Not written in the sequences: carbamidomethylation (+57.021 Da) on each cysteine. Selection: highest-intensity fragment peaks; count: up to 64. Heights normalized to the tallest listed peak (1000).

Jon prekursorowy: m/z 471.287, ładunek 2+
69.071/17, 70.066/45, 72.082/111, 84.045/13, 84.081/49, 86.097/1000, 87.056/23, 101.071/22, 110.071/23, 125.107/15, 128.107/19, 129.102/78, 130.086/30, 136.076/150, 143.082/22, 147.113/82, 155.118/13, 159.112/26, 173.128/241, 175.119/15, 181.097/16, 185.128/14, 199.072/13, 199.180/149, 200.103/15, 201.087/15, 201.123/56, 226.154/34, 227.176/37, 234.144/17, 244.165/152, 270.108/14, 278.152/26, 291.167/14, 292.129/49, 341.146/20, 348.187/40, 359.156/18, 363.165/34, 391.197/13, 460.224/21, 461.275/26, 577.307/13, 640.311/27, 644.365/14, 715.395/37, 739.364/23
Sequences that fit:
1) LLAAEPLSK (fairly high, 95%)
Modifications: none
Intensity explained: 65%
Cleavages seen: 4 of 8
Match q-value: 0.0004
From protein: Procollagen galactosyltransferase 1 (COLGALT1, Q8NBJ5)
Protein positions: 509-517
Taxon: Homo sapiens
Precursor neutral mass: 940.559 Da
Order not shown by the fragments: A4-L7
Ion assignments:
147.113 y1
234.144 y2
644.365 y6
715.395 y7
227.176 b2
129.102 y1-H2O
130.086 y1-NH3
199.180 a2
143.082 AA internal
173.128 LS-CO internal
185.128 LA internal
201.087 AE internal
201.123 LS internal
70.066 Imm-P
84.045 Imm-E-H2O
84.081 Imm-K-NH3
86.097 Imm-L/I

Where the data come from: The sample analysed here came from Homo sapiens. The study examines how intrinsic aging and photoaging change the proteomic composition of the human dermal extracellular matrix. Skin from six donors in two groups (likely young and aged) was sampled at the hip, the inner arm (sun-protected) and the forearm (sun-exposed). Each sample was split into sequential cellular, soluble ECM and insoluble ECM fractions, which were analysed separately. Experimental condition: material: skin, inner arm (sun-protected). enzyme=trypsin. The data come from LTQ Orbitrap Velos.